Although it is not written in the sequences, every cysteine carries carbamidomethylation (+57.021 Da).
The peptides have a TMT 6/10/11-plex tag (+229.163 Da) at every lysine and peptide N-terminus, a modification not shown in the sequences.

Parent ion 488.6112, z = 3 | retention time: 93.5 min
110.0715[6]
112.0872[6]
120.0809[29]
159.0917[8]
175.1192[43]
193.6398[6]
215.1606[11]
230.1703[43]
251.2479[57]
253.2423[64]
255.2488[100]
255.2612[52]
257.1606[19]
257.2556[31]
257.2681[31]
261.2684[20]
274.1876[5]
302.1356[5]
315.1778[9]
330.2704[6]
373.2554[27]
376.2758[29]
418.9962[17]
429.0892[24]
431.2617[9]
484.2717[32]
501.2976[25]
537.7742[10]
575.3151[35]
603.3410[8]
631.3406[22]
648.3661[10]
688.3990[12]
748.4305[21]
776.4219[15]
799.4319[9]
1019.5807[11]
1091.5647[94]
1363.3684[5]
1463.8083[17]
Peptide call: RDFQLSDVVR
Probability correct: 0.99
PTMs: only the fixed ones; Theoretical neutral mass: 1462.8095 Da; Error: +1.5 ppm; Share of listed intensity explained: 49%; Cleavages seen: 8 of 9; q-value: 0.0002; Organism: Cyprinodon variegatus
Fragment matches: 112.0872: R-NH3 immonium; 120.0809: F immonium; 175.1192: y1+; 193.6398: b1++; 230.1703: intact tag; 257.1606: y2-NH3+; 274.1876: y2+; 302.1356: int(SDV); 373.2554: y3+; 484.2717: b2-NH3+; 501.2976: b2+; 537.7742: b7-NH3++; 575.3151: y5+; 631.3406: b3-NH3+; 648.3661: b3+; 688.3990: y6+; 748.4305: a4+; 776.4219: b4+; 799.4319: y7-NH3+; 1091.5647: b7+; 1463.8083: precursor+

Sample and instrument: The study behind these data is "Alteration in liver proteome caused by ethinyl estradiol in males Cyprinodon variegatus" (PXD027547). The analysed material came from Cyprinodon variegatus. Conditions of this sample: run type: fraction series; material: liver; sex: male; TMT mix: 5 ethinyl estradiol 100 ng/L pools and 5 solvent control (DMSO) pools; time: 7 days exposure. The digesting enzyme was trypsin. Acquisition was done on LTQ Orbitrap Elite.